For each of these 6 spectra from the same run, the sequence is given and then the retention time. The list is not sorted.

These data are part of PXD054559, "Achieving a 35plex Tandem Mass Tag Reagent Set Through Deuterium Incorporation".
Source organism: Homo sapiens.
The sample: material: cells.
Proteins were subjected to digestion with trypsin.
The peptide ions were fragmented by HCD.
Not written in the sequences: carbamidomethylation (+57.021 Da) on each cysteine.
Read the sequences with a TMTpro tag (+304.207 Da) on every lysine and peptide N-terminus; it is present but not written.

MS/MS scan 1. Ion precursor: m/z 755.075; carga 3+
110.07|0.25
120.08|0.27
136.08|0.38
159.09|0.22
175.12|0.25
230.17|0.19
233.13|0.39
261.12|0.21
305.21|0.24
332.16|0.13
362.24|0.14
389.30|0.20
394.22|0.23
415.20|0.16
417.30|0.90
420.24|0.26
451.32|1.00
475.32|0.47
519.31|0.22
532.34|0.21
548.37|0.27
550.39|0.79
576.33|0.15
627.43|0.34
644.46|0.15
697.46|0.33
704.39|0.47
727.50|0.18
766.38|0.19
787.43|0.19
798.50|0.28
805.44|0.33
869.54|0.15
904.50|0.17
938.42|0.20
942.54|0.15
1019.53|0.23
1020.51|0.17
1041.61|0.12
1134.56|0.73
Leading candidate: DVGQTVDDPYATFVK - near certain, 99%
Peak identities: 120.08 immonium F; 136.08 immonium Y; 233.13 internal PY-CO; 261.12 internal PY; 305.21 intact tag; 332.16 internal PYA; 420.24 b1; 451.32 y1; 519.31 b2; 550.39 y2; 576.33 b3; 697.46 y3; 704.39 b4; 787.43 b5-H2O; 798.50 y4; 805.44 b5; 869.54 y5; 904.50 b6; 1019.53 b7; 1134.56 b8
RT (min): 65.5

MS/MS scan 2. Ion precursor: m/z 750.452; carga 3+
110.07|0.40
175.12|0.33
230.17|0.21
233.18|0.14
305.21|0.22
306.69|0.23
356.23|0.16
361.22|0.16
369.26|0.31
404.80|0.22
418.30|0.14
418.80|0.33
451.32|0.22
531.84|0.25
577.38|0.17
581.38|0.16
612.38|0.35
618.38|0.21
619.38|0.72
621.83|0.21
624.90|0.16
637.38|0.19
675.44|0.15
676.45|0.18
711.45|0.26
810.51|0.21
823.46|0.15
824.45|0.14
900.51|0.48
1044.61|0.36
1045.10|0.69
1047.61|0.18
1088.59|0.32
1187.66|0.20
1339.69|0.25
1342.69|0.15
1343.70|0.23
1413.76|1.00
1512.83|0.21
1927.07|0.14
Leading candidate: KVPQ[+0.9840]VSTPTLVEVSR - near certain, 98%
Peak identities: 175.12 y1; 305.21 intact tag; 361.22 y3; 369.26 b1 2+; 418.80 b2 2+; 531.84 b4 2+; 581.38 b5 2+; 624.90 b6 2+; 900.51 y8; 1088.59 y10; 1187.66 y11; 1413.76 y13; 1512.83 y14
RT (min): 57.9

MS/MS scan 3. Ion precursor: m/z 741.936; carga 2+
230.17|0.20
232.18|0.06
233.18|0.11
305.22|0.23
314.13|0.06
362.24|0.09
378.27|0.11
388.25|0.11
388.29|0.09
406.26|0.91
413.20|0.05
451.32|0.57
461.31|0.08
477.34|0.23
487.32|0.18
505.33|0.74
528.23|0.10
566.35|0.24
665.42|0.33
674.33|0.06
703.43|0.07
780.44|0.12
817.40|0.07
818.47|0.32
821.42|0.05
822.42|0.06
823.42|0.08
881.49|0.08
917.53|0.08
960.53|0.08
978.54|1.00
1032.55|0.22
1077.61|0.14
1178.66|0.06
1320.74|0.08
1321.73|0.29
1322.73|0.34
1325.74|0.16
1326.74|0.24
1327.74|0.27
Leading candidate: TVPTDVDK - near certain, 99%
Peak identities: 305.22 intact tag; 314.13 internal PTD; 378.27 a1; 406.26 b1; 413.20 internal VPTD; 451.32 y1; 477.34 a2; 487.32 b2-H2O; 505.33 b2; 528.23 internal PTDVD; 566.35 y2; 665.42 y3; 703.43 b4; 780.44 y4; 818.47 b5; 881.49 y5; 917.53 b6; 960.53 y6-H2O; 978.54 y6; 1032.55 b7; 1077.61 y7
RT (min): 29.3

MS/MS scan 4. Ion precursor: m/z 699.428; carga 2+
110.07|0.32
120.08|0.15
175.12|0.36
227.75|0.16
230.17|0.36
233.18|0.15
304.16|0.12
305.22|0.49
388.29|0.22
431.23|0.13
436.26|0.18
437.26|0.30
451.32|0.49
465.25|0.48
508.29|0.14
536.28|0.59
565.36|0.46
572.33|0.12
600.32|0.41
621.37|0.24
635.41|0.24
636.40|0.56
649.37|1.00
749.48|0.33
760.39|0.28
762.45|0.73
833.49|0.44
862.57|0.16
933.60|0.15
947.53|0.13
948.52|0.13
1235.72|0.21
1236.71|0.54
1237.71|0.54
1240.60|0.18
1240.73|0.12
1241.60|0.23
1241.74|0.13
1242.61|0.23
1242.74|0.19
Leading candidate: CALLANK - near certain, 99%
Peak identities: 305.22 intact tag; 451.32 y1; 465.25 b1; 508.29 a2; 536.28 b2; 565.36 y2; 621.37 a3; 636.40 y3; 649.37 b3; 749.48 y4; 762.45 b4; 833.49 b5; 862.57 y5; 933.60 y6; 947.53 b6
RT (min): 41.8

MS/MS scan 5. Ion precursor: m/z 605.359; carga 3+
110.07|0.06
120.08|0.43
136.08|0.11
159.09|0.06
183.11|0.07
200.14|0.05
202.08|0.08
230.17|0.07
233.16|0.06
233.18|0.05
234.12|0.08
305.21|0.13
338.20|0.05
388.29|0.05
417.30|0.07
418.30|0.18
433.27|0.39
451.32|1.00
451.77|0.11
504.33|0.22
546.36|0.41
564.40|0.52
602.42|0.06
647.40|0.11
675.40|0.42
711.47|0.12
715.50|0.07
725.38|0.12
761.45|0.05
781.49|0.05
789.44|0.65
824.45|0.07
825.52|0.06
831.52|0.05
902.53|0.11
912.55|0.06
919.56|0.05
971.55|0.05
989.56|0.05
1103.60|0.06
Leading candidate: QLENLSNFIK - near certain, 99%
Peak identities: 120.08 immonium F; 202.08 internal SN; 305.21 intact tag; 433.27 b1; 451.32 y1; 546.36 b2; 564.40 y2; 647.40 a3; 675.40 b3; 711.47 y3; 761.45 a4; 789.44 b4; 902.53 b5; 912.55 y5; 971.55 b6-H2O; 989.56 b6; 1103.60 b7
RT (min): 76.0

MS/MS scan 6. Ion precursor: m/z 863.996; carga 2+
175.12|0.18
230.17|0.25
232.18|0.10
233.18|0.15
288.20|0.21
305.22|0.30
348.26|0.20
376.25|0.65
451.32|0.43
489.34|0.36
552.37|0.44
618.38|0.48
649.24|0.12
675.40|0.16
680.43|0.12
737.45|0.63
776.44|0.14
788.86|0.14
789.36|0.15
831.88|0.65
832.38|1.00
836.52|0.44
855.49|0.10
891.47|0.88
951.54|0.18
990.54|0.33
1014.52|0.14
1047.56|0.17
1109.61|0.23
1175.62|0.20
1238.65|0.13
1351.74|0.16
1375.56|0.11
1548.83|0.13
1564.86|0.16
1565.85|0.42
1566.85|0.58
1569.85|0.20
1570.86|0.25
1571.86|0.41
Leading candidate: ALEGTDVGQTK - near certain, 99%
Peak identities: 305.22 intact tag; 348.26 a1; 376.25 b1; 451.32 y1; 489.34 b2; 552.37 y2; 618.38 b3; 675.40 b4; 680.43 y3; 737.45 y4; 776.44 b5; 836.52 y5; 891.47 b6; 951.54 y6; 990.54 b7; 1047.56 b8; 1109.61 y8; 1175.62 b9; 1238.65 y9; 1351.74 y10
RT (min): 31.6